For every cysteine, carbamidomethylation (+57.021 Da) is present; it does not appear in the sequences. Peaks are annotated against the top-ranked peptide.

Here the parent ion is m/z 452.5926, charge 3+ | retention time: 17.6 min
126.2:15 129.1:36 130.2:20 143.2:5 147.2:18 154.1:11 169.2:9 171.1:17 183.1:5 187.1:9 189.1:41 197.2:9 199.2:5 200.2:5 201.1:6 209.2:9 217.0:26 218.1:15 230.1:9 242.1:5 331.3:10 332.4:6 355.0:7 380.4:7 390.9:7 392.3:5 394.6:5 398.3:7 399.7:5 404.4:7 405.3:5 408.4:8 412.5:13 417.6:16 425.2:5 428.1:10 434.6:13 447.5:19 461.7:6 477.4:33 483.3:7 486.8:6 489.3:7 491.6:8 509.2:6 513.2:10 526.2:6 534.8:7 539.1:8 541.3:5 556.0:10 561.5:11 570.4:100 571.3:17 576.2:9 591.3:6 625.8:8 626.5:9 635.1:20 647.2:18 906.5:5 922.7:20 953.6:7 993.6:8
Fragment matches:
129.1	y1-H2O
147.2	y1
189.1	a2
201.1	y2-NH3
217.0	b2
331.3	y3
408.4	b7 2+
428.1	y4
477.4	y8 2+
513.2	b9 2+ or b5-H2O
534.8	y9 2+
541.3	y5
570.4	y10 2+
635.1	y11 2+
953.6	y8
Best match: SEADKQRLPLAK [near certain]
Monoisotopic mass: 1354.7569 Da
Explained intensity: 43%
Bonds covered: 8 of 11
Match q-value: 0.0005

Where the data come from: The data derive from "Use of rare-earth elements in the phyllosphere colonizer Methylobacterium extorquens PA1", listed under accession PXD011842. Organism of origin: Methylorubrum extorquens PA1. The enzyme used for digestion was trypsin. Instrument: Orbitrap Fusion (fragmentation by HCD). Low-resolution MS/MS; allow 0.5 m/z on fragment masses.